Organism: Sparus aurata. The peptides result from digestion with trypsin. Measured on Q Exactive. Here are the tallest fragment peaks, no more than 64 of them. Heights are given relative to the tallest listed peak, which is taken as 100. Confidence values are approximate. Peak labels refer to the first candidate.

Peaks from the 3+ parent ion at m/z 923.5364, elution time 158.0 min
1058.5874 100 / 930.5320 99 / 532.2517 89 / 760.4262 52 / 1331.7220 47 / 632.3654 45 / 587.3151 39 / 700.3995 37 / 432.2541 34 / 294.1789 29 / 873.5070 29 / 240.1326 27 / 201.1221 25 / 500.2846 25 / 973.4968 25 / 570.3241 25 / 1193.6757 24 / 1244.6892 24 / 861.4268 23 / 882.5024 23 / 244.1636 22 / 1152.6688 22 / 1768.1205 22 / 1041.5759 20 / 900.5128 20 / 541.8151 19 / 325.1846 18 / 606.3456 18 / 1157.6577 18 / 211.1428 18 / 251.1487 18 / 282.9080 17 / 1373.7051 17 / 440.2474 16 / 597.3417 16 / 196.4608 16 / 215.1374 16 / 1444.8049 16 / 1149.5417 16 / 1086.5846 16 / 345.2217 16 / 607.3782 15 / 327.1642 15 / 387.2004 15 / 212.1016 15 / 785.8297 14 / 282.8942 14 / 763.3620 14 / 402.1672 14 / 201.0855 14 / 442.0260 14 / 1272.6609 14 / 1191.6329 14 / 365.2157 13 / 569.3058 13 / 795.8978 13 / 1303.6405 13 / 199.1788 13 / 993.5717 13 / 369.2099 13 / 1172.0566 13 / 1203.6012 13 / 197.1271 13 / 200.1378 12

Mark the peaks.
* 345.2217 = y3+ +GLR
* 432.2541 = y4+ +S
* 632.3654 = y6+ +SI
* 760.4262 = y7+ +Q
* 873.5070 = y8+ +L
* 930.5320 = y9+ +G
* 1058.5874 = y10+ +Q
* 1157.6577 = y11+ +V
* 1244.6892 = y12+ +S
* 1331.7220 = y13+ +S
* 1444.8049 = y14+ +L
* 201.1221 = b2+ +LS
* 369.2099 = b4+ +PA
* 440.2474 = b5+ +A
* 587.3151 = b6+ +F
* 700.3995 = b7+ +L
* 900.5128 = b9+ +SL
* 570.3241 = y11-H2O++
* 569.3058 = b6-H2O+
* 882.5024 = b9-H2O+
* 1193.6757 = b12-H2O+
* 197.1271 = internal LT-H2O
* 211.1428 = internal LP
* 215.1374 = internal LT
* 240.1326 = internal PAA
* 327.1642 = internal SPAA
* 387.2004 = internal PAAF
* 500.2846 = internal PAAFL

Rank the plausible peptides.
LSPAAFLSLPLTLLSSVQGLQSISGLR
Estimated probability: 99%
Also possible: none in contention
Further peaks fit a co-eluting peptide: NPLLSMVTLLGAAIATGNAVVMVPC(cam)QK (3+), giving b2+ 212.1016, b3+ 325.1846, y4+ 532.2517, y7+ 861.4268, y12+ 1303.6405